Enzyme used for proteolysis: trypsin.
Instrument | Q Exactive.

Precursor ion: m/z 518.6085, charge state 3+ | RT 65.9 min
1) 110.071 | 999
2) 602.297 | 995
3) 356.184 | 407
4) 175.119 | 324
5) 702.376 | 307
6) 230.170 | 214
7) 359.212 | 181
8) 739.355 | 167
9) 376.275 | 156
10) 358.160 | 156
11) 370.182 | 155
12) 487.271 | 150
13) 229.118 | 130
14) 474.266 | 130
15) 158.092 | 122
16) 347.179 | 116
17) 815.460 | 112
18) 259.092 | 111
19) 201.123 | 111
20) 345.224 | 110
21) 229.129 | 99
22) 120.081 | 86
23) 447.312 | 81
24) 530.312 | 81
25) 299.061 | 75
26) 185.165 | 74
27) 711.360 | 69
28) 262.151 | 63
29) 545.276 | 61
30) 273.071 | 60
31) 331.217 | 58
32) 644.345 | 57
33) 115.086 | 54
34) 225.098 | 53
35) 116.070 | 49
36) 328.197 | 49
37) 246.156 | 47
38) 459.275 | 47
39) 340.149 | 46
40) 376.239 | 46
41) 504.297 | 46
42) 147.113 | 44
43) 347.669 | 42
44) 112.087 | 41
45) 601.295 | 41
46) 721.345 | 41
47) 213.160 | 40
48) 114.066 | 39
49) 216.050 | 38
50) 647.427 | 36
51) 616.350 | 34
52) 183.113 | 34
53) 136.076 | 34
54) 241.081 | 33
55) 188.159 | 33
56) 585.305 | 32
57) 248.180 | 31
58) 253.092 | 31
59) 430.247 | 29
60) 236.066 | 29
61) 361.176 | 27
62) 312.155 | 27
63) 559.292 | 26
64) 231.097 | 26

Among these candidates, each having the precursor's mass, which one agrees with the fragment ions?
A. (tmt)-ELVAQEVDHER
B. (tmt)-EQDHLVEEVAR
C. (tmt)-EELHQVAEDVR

Candidate B. Match counts for b and y ions: 2 for A, 11 for B and 2 for C.

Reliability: 99%
Fragment assignments: 110.071 = imm(H); 602.297 = b3; 175.119 = y1; 702.376 = y6; 230.170 = cleaved tag; 359.212 = b1; 739.355 = b4; 358.160 = VEE internal; 370.182 = b4^2+; 487.271 = b2; 229.118 = VE internal; 474.266 = y4; 158.092 = y1-NH3; 815.460 = y7; 259.092 = EE internal; 201.123 = VE-CO internal; 345.224 = y3; 229.129 = y2-NH3; 185.165 = LV-CO internal; 711.360 = a4; 331.217 = a1; 225.098 = DH-CO internal; 328.197 = y3-NH3; 246.156 = y2; 459.275 = a2; 340.149 = VEE-H2O internal; 112.087 = imm(R-NH3); 721.345 = b4-H2O; 213.160 = LV internal; 241.081 = EE-H2O internal; 253.092 = DH internal; 361.176 = b4-H2O^2+; 231.097 = EE-CO internal